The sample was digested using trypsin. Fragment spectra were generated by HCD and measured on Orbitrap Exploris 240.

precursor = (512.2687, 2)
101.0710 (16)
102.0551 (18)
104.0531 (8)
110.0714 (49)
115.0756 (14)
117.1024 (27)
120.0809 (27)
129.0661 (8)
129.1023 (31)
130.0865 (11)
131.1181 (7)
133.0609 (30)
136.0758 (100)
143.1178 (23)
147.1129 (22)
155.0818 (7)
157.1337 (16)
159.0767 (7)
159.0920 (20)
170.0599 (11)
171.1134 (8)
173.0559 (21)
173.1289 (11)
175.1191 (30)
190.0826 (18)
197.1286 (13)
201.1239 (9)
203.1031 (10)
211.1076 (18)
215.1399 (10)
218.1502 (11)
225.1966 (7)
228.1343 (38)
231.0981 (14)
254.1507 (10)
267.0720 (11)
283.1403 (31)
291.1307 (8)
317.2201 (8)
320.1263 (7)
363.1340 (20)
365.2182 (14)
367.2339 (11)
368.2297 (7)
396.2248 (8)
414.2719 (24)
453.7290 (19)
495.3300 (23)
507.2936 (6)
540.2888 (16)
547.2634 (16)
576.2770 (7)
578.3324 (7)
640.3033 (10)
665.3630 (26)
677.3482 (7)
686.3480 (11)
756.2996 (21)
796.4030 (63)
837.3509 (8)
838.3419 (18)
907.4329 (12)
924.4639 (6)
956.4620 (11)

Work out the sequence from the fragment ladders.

Precursor: m/z 512.2687; charge: 2+; neutral mass: 1022.523 Da.

y ions: C-terminus first, starting mass water plus a proton (19.018):
y1 147.1129: +128.0951 = K
y2 218.1502: +71.0373 = A
y3 365.2182: +147.0680 = F
y5 507.2936: +142.0754 = a mass that would fit A + A
y6 578.3324: +71.0388 = A
y7 665.3630: +87.0306 = S
y8 796.4030: +131.0400 = M
y9 924.4639: +128.0609 = Q
Last y ion to MH+: 99.07 = V

Combined: VQMSA<gap 142.0754>FAK. These steps give only the mass of each gap.

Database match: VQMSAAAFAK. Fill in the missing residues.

- AA: calculated 142.074, observed 142.0754
Peptide mass: 1022.522 Da (calculated).

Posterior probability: 0.99
Fragment assignments:
796.4030  y(8)
228.1343  b(2)
129.1023  y(1)-H2O
120.0809  imm F
665.3630  y(7)
147.1129  y(1)
453.7290  y(9)-H2O++
211.1076  b(2)-NH3
101.0710  imm Q
365.2182  y(3)
907.4329  y(9)-NH3
218.1502  y(2)
130.0865  y(1)-NH3
254.1507  y(5)++
201.1239  y(2)-NH3
104.0531  imm M
578.3324  y(6)
924.4639  y(9)
507.2936  y(5)